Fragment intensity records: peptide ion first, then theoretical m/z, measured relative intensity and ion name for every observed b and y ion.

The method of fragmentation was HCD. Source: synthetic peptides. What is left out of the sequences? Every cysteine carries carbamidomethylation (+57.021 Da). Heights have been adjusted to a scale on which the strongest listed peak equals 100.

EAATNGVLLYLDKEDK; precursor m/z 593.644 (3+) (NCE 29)
BEGIN PEAKS
#1 147.1128 (17) "y1"
#2 201.0870 (17) "b2"
#3 262.1397 (16) "y2"
#4 373.1718 (4) "b4"
#5 391.1823 (3) "y3"
#6 455.7295 (15) "y7^2+"
#7 512.2715 (18) "y8^2+"
#8 519.2773 (19) "y4"
#9 568.8135 (46) "y9^2+"
#10 618.3477 (12) "y10^2+"
#11 634.3043 (24) "y5"
#12 646.8585 (100) "y11^2+"
#13 703.8799 (88) "y12^2+"
#14 747.3883 (40) "y6"
#15 754.4037 (51) "y13^2+"
#16 789.9223 (51) "y14^2+"
#17 825.4409 (4) "y15^2+"
#18 910.4517 (75) "y7"
#19 1023.5357 (47) "y8"
#20 1136.6198 (42) "y9"
#21 1292.7096 (4) "y11"
END PEAKS

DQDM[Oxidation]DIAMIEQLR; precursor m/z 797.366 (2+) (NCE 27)
BEGIN PEAKS
#1 175.1190 (50) "y1"
#2 244.0928 (16) "b2"
#3 288.2030 (10) "y2"
#4 359.1198 (18) "b3"
#5 416.2616 (12) "y3"
#6 545.3042 (40) "y4"
#7 621.1821 (22) "b5"
#8 658.3882 (32) "y5"
#9 789.4287 (53) "y6"
#10 860.4658 (100) "y7"
#11 973.5499 (32) "y8"
#12 1088.5769 (26) "y9"
#13 1235.6123 (19) "y10"
#14 1350.6392 (23) "y11"
END PEAKS

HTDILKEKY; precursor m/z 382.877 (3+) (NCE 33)
BEGIN PEAKS
#1 182.0812 (27) "y1"
#2 239.1139 (35) "b2"
#3 284.1605 (3) "y4^2+"
#4 310.1761 (32) "y2"
#5 340.7025 (4) "y5^2+"
#6 354.1408 (100) "b3"
#7 397.2445 (3) "y6^2+"
#8 419.2269 (3) "b7^2+"
#9 439.2187 (50) "y3"
#10 467.2249 (66) "b4"
#11 483.2744 (7) "b8^2+"
#12 567.3137 (37) "y4"
#13 580.3090 (11) "b5"
#14 680.3978 (10) "y5"
#15 708.4039 (2) "b6"
#16 837.4465 (1) "b7"
END PEAKS

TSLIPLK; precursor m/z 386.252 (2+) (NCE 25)
BEGIN PEAKS
#1 147.1128 (11) "y1"
#2 189.0870 (28) "b2"
#3 235.6705 (1) "y4^2+"
#4 260.1969 (4) "y2"
#5 292.2125 (1) "y5^2+"
#6 302.1711 (7) "b3"
#7 335.7285 (2) "y6^2+"
#8 357.2496 (100) "y3"
#9 415.2551 (2) "b4"
#10 470.3337 (29) "y4"
#11 512.3079 (1) "b5"
#12 583.4178 (44) "y5"
#13 670.4498 (33) "y6"
END PEAKS

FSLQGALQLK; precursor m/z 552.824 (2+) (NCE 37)
BEGIN PEAKS
#1 147.1128 (16) "y1"
#2 235.1077 (45) "b2"
#3 260.1969 (28) "y2"
#4 286.6920 (1) "y5^2+"
#5 315.2027 (1) "y6^2+"
#6 348.1918 (3) "b3"
#7 379.2320 (2) "y7^2+"
#8 388.2554 (24) "y3"
#9 435.7740 (1) "y8^2+"
#10 476.2504 (1) "b4"
#11 501.3395 (23) "y4"
#12 572.3766 (12) "y5"
#13 604.3090 (1) "b6"
#14 629.3981 (100) "y6"
#15 717.3930 (1) "b7"
#16 757.4567 (28) "y7"
#17 870.5407 (19) "y8"
#18 957.5728 (17) "y9"
END PEAKS

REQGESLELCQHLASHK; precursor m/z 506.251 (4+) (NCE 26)
BEGIN PEAKS
#1 147.1128 (7) "y1"
#2 207.6084 (2) "b3^2+"
#3 284.1717 (1) "y2"
#4 286.1510 (6) "b2"
#5 300.6404 (7) "b5^2+"
#6 344.1565 (6) "b6^2+"
#7 346.6956 (2) "y6^2+"
#8 365.1906 (3) "y9^3+"
#9 371.2037 (2) "y3"
#10 408.2047 (2) "y10^3+"
#11 410.7249 (2) "y7^2+"
#12 414.2096 (12) "b3"
#13 442.2408 (4) "y4"
#14 445.8994 (10) "y11^3+"
#15 465.2198 (3) "b8^2+"
#16 471.2310 (21) "b4"
#17 474.9101 (5) "y12^3+"
#18 490.7402 (25) "y8^2+"
#19 521.7618 (2) "b9^2+"
#20 547.2822 (60) "y9^2+"
#21 551.2667 (2) "b14^3+"
#22 555.3250 (3) "y5"
#23 600.2736 (32) "b5"
#24 611.8035 (100) "y10^2+"
#25 625.9637 (2) "b16^3+"
#26 668.3455 (26) "y11^2+"
#27 687.3057 (36) "b6"
#28 692.3839 (3) "y6"
#29 711.8616 (39) "y12^2+"
#30 776.3828 (2) "y13^2+"
#31 800.3897 (8) "b7"
#32 820.4424 (2) "y7"
#33 929.4323 (3) "b8"
#34 980.4731 (2) "y8"
END PEAKS

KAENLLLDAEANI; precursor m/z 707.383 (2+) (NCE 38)
BEGIN PEAKS
#1 132.1019 (30) "y1"
#2 200.1394 (55) "b2"
#3 246.1448 (75) "y2"
#4 317.1819 (8) "y3"
#5 329.1819 (24) "b3"
#6 335.2001 (18) "b6^2+"
#7 391.7422 (10) "b7^2+"
#8 443.2249 (19) "b4"
#9 446.2245 (1) "y4"
#10 449.2556 (11) "b8^2+"
#11 484.7742 (5) "b9^2+"
#12 556.3090 (83) "b5"
#13 669.3930 (100) "b6"
#14 782.4771 (49) "b7"
#15 897.5040 (82) "b8"
#16 968.5411 (43) "b9"
#17 1097.5837 (23) "b10"
#18 1168.6208 (7) "b11"
#19 1282.6637 (2) "b12"
END PEAKS

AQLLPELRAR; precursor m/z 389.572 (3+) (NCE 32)
BEGIN PEAKS
#1 175.1190 (7) "y1"
#2 200.1030 (21) "b2"
#3 201.6322 (1) "y3^2+"
#4 246.1561 (3) "y2"
#5 258.1743 (26) "y4^2+"
#6 313.1870 (2) "b3"
#7 322.6956 (2) "y5^2+"
#8 371.2219 (100) "y6^2+"
#9 402.2572 (1) "y3"
#10 427.7640 (36) "y7^2+"
#11 484.3060 (41) "y8^2+"
#12 515.3412 (3) "y4"
#13 548.3353 (2) "y9^2+"
#14 644.3839 (2) "y5"
#15 741.4366 (21) "y6"
#16 854.5207 (1) "y7"
END PEAKS

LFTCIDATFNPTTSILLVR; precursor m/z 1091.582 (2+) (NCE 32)
BEGIN PEAKS
#1 175.1190 (14) "y1"
#2 261.1598 (18) "b2"
#3 274.1874 (5) "y2"
#4 387.2714 (10) "y3"
#5 500.3555 (12) "y4"
#6 522.2381 (5) "b4"
#7 635.3221 (3) "b5"
#8 700.4716 (11) "y6"
#9 801.5193 (5) "y7"
#10 999.6197 (100) "y9"
#11 1113.6626 (60) "y10"
#12 1260.7311 (49) "y11"
#13 1361.7787 (49) "y12"
#14 1432.8158 (30) "y13"
#15 1547.8428 (67) "y14"
#16 1660.9269 (15) "y15"
#17 1820.9575 (4) "y16"
END PEAKS

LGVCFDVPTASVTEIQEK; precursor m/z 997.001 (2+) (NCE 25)
BEGIN PEAKS
#1 270.1812 (2) "b3"
#2 276.1554 (1) "y2"
#3 404.2140 (4) "y3"
#4 430.2119 (5) "b4"
#5 517.2980 (3) "y4"
#6 577.2803 (4) "b5"
#7 601.8168 (1) "y11^2+"
#8 692.3073 (13) "b6"
#9 747.3883 (5) "y6"
#10 791.3756 (25) "b7"
#11 846.4567 (2) "y7"
#12 862.4140 (4) "y15^2+"
#13 888.4284 (1) "b8"
#14 911.9482 (1) "y16^2+"
#15 933.4888 (5) "y8"
#16 940.4589 (1) "y17^2+"
#17 989.4761 (1) "b9"
#18 1004.5259 (2) "y9"
#19 1060.5132 (2) "b10"
#20 1105.5735 (2) "y10"
#21 1147.5452 (1) "b11"
#22 1202.6263 (100) "y11"
#23 1246.6136 (1) "b12"
#24 1301.6947 (10) "y12"
#25 1347.6613 (1) "b13"
#26 1416.7217 (12) "y13"
#27 1476.7039 (1) "b14"
#28 1563.7900 (8) "y14"
#29 1589.7880 (1) "b15"
#30 1717.8466 (1) "b16"
#31 1723.8207 (1) "y15"
END PEAKS

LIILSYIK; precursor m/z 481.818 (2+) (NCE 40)
BEGIN PEAKS
#1 147.1128 (49) "y1"
#2 227.1754 (100) "b2"
#3 260.1969 (41) "y2"
#4 340.2595 (5) "b3"
#5 423.2602 (22) "y3"
#6 510.2922 (48) "y4"
#7 623.3763 (40) "y5"
#8 736.4603 (52) "y6"
#9 849.5444 (8) "y7"
END PEAKS

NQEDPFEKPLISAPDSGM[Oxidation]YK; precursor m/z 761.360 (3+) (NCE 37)
BEGIN PEAKS
#1 147.1128 (16) "y1"
#2 243.1088 (86) "b2"
#3 310.1761 (25) "y2"
#4 372.1514 (25) "b3"
#5 407.1760 (36) "y7^2+"
#6 442.6945 (2) "y8^2+"
#7 457.2115 (8) "y3"
#8 487.1783 (15) "b4"
#9 514.2330 (14) "y4"
#10 584.2311 (2) "b5"
#11 601.2650 (60) "y5"
#12 647.8210 (2) "y12^2+"
#13 711.8685 (6) "y13^2+"
#14 716.2920 (23) "y6"
#15 813.3447 (100) "y7"
#16 860.3421 (8) "b7"
#17 884.3818 (19) "y8"
#18 898.4504 (5) "y16^2+"
#19 971.4139 (46) "y9"
#20 988.4371 (3) "b8"
#21 1020.4852 (20) "y18^2+"
#22 1084.4979 (15) "y10"
#23 1084.5144 (15) "y19^2+"
#24 1085.4899 (9) "b9"
#25 1197.5820 (6) "y11"
#26 1198.5739 (4) "b10"
#27 1294.6348 (31) "y12"
#28 1422.7297 (4) "y13"
END PEAKS

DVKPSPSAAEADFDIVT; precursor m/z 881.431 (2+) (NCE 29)
BEGIN PEAKS
#1 120.0655 (6) "y1"
#2 215.1026 (12) "b2"
#3 219.1339 (45) "y2"
#4 332.2180 (2) "y3"
#5 343.1976 (9) "b3"
#6 391.7058 (4) "b8^2+"
#7 427.2243 (14) "b9^2+"
#8 491.7456 (18) "b10^2+"
#9 527.2642 (21) "b11^2+"
#10 527.2824 (21) "b5"
#11 584.7776 (22) "b12^2+"
#12 594.3134 (4) "y5"
#13 658.3119 (10) "b13^2+"
#14 715.8253 (41) "b14^2+"
#15 772.3674 (14) "b15^2+"
#16 782.4043 (23) "b8"
#17 853.4414 (23) "b9"
#18 982.4840 (30) "b10"
#19 1051.4943 (2) "y10"
#20 1053.5211 (20) "b11"
#21 1168.5481 (32) "b12"
#22 1315.6165 (10) "b13"
#23 1419.6638 (3) "y14"
#24 1430.6434 (100) "b14"
#25 1543.7275 (29) "b15"
END PEAKS

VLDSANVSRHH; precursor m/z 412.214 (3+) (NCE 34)
BEGIN PEAKS
#1 156.0768 (100) "y1"
#2 213.1598 (16) "b2"
#3 268.6380 (1) "y4^2+"
#4 293.1357 (8) "y2"
#5 318.1722 (4) "y5^2+"
#6 328.1867 (1) "b3"
#7 375.1937 (12) "y6^2+"
#8 410.7123 (12) "y7^2+"
#9 415.2187 (1) "b4"
#10 449.2368 (6) "y3"
#11 454.2283 (20) "y8^2+"
#12 511.7418 (21) "y9^2+"
#13 536.2688 (42) "y4"
#14 568.2838 (7) "y10^2+"
#15 600.2988 (1) "b6"
#16 635.3372 (17) "y5"
#17 749.3801 (23) "y6"
#18 820.4172 (9) "y7"
#19 907.4493 (6) "y8"
#20 1022.4763 (4) "y9"
END PEAKS